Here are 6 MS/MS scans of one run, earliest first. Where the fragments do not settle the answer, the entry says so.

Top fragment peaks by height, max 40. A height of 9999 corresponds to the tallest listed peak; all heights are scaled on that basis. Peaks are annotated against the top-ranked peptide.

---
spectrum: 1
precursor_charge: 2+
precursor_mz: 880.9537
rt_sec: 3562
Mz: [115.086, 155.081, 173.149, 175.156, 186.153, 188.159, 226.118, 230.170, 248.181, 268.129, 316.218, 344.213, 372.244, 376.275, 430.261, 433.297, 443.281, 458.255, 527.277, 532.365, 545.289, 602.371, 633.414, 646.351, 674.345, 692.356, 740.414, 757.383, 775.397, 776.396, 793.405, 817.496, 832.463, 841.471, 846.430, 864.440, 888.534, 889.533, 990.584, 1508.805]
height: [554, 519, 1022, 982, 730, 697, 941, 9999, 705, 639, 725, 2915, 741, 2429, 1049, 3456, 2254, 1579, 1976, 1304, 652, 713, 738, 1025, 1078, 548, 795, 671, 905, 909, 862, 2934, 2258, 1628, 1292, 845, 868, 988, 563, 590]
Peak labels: 230.170 [tag ion], 316.218 [a_1], 344.213 [b_1], 376.275 [y_1], 430.261 [a_2], 433.297 [y_2], 458.255 [b_2], 527.277 [b_3-H2O], 532.365 [y_3], 545.289 [b_3], 633.414 [y_4], 674.345 [b_4-H2O], 692.356 [b_4], 775.397 [b_5-H3PO4], 776.396 [b_5-H3PO4 isotope], 817.496 [y_6], 846.430 [b_6-H3PO4], 888.534 [y_7], 889.533 [y_7 isotope]
Best hit: (tmt)-NNSFT(ph)APSTVGK(tmt), probability 90%; else (tmt)-NNSFTAPS(ph)TVGK(tmt), probability 5%
The doubt is over which residue is modified.
Share of listed intensity explained: 65%

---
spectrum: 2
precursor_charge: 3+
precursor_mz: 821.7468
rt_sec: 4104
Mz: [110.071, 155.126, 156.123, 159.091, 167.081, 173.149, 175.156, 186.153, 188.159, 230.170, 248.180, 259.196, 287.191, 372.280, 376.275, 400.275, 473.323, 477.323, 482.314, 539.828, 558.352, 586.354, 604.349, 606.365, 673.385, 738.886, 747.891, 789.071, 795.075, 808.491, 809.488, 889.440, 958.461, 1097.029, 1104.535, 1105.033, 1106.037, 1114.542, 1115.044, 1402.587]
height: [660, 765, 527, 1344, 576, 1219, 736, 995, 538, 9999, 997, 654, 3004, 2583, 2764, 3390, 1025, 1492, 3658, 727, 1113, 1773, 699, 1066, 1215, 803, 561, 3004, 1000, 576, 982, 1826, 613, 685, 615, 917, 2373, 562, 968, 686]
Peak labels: 159.091 [imm(W)], 230.170 [tag ion], 259.196 [a_1], 287.191 [b_1], 372.280 [a_2], 376.275 [y_1], 400.275 [b_2], 477.323 [y_2], 482.314 [y_4++], 539.828 [y_5++], 586.354 [b_3], 604.349 [y_6++], 606.365 [y_3], 673.385 [b_4]
Best hit: (tmt)-GLWSTDS(ph)AEEDK(tmt)ETK(tmt), probability 65%; else (tmt)-GLWST(ph)DSAEEDK(tmt)ETK(tmt), probability 35%
The doubt is over which residue is modified.

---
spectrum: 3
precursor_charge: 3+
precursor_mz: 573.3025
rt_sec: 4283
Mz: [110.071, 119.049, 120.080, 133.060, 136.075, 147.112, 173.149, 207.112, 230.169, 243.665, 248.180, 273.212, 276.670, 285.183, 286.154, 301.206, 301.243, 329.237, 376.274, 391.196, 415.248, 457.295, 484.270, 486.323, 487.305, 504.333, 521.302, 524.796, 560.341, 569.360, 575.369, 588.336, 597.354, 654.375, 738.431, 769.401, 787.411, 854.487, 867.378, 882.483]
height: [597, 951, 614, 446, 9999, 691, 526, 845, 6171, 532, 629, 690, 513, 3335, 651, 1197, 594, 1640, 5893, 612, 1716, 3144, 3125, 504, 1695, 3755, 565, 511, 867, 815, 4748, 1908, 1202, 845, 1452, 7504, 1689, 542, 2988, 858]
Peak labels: 136.075 [imm(Y)], 230.169 [tag ion], 273.212 [a_1], 301.206 [b_1], 376.274 [y_1], 415.248 [b_2], 484.270 [b_3-H3PO4], 486.323 [y_2-H2O], 487.305 [y_2-NH3], 504.333 [y_2], 575.369 [y_3], 597.354 [b_4-H3PO4], 654.375 [b_5-H3PO4], 738.431 [y_4], 769.401 [b_6-H3PO4], 867.378 [b_6], 882.483 [b_7-H3PO4]
Best hit: (tmt)-ANS(ph)LGDLYAQK(tmt), probability 99%
Share of listed intensity explained: 70%

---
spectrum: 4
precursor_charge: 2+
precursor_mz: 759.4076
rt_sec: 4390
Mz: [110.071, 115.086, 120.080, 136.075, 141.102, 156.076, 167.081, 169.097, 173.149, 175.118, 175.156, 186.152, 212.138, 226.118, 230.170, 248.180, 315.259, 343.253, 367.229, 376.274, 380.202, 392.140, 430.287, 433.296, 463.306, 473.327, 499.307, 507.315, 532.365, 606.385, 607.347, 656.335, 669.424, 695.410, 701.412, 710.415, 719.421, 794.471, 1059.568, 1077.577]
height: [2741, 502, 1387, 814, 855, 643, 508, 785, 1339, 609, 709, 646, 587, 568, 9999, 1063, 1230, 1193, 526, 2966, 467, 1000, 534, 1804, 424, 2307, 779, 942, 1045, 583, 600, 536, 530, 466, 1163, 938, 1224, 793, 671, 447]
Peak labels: 230.170 [tag ion], 315.259 [a_1], 343.253 [b_1], 376.274 [y_1], 430.287 [b_2], 499.307 [b_3-H3PO4], 507.315 [y_2], 606.385 [y_3], 710.415 [parent-H3PO4++], 1077.577 [y_8-H3PO4]
Best hit: (tmt)-ISS(ph)VSEVMK(tmt), probability 75%; else (tmt)-ISSVS(ph)EVMK(tmt), probability 25%
The doubt is over which residue is modified.

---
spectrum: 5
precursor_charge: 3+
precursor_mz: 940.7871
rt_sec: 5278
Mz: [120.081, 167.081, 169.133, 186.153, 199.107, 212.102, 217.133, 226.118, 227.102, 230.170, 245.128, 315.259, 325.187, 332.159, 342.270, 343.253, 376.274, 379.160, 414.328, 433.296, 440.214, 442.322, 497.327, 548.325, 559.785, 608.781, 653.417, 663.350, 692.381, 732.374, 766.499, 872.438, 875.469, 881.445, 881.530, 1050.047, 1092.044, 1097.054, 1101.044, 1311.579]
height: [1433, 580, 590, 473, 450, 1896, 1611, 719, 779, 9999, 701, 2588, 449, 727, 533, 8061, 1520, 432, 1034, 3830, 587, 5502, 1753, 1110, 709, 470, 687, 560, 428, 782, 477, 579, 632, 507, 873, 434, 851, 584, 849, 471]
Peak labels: 212.102 [internal-PN], 230.170 [tag ion], 315.259 [a_1], 325.187 [internal-PNI], 343.253 [b_1], 376.274 [y_1], 414.328 [a_2], 433.296 [y_2], 440.214 [internal-PNID], 442.322 [b_2], 548.325 [y_3], 559.785 [y_8-H3PO4++], 653.417 [b_4], 663.350 [y_4], 732.374 [y_5-H3PO4], 766.499 [b_5], 881.530 [b_6]
Best hit: (tmt)-IVPNIDAGS(ph)IISDTERS(ph)DDGK(tmt), probability 50%; else (tmt)-IVPNIDAGSIIS(ph)DTERS(ph)DDGK(tmt), probability 30%; else (tmt)-IVPNIDAGS(ph)IISDT(ph)ERSDDGK(tmt), probability 10%
The doubt is over which residue is modified.

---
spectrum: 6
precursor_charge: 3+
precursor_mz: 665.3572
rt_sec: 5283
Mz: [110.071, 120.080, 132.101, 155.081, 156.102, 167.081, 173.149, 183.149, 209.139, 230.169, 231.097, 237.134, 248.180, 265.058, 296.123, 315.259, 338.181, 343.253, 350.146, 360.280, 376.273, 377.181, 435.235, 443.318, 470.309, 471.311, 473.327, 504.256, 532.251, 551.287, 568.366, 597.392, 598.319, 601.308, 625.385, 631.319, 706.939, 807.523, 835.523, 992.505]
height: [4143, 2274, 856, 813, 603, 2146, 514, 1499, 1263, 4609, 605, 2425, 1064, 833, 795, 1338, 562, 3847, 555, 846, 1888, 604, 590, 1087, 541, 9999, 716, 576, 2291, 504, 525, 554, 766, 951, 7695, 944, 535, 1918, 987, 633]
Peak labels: 110.071 [imm(H)], 132.101 [y_1], 155.081 [internal-PG], 209.139 [internal-VH-CO], 230.169 [tag ion], 231.097 [internal-TE], 237.134 [internal-VH], 265.058 [internal-PS(ph)], 315.259 [a_1], 338.181 [internal-TVH], 343.253 [b_1], 435.235 [internal-PTVH], 443.318 [a_2], 471.311 [b_2], 568.366 [b_3], 597.392 [a_4], 598.319 [y_5], 625.385 [b_4], 807.523 [a_6], 835.523 [b_6]
Best hit: (tmt)-LQPGPLPS(ph)PTVHVTEL, probability 75%; else (tmt)-LQPGPLPSPT(ph)VHVTEL, probability 15%
The doubt is over which residue is modified.

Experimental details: Sample from Homo sapiens. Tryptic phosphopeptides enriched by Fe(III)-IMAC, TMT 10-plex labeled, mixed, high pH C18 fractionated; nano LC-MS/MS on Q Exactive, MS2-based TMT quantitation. Conditions of this sample: material: biliary tract cancer cells; strain: KKU-100; time: 15 min; extract: Fe(III)-IMAC phosphopeptide enrichment. The proteins underwent trypsin digestion. The instrument used was Q Exactive.